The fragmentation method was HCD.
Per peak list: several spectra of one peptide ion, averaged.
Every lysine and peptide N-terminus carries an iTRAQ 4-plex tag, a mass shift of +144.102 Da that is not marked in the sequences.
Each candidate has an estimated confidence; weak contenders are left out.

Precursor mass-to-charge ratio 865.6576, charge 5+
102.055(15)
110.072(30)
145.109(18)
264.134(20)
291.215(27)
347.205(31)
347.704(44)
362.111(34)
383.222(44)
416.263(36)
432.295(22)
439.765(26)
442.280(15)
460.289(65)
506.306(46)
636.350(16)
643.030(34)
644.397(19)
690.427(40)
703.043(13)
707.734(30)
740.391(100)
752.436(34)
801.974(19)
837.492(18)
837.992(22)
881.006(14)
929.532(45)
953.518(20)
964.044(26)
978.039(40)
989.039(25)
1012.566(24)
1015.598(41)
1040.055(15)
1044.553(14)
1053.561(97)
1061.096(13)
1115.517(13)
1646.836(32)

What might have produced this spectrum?
TTIPHALLTWRPTSGEAEPPS(+79.97)PSAVSEKPLDAISQK, probability 95%

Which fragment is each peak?
102.055 immonium E | 110.072 immonium H | 145.109 whole tag | 291.215 y1 | 347.205 b2 | 347.704 b5²⁺ | 362.111 internal-PPS(+79.97) | 383.222 b6²⁺ | 432.295 a3 | 439.765 b7²⁺ | 442.280 b3-H2O | 460.289 b3 | 506.306 y3 | 644.397 y9²⁺ | 690.427 y5 | 740.391 y18³⁺ | 752.436 y11²⁺ | 801.974 y12²⁺ | 837.492 y13²⁺ | 837.992 y13²⁺ isotope | 881.006 y14²⁺ | 929.532 y15²⁺ | 953.518 b16²⁺ | 964.044 y16-H3PO4²⁺ | 989.039 b17²⁺ | 1012.566 y17-H3PO4²⁺ | 1015.598 y8 | 1044.553 b18-H2O²⁺ | 1053.561 b18²⁺ | 1061.096 y18-H3PO4²⁺ | 1646.836 b28-NH3²⁺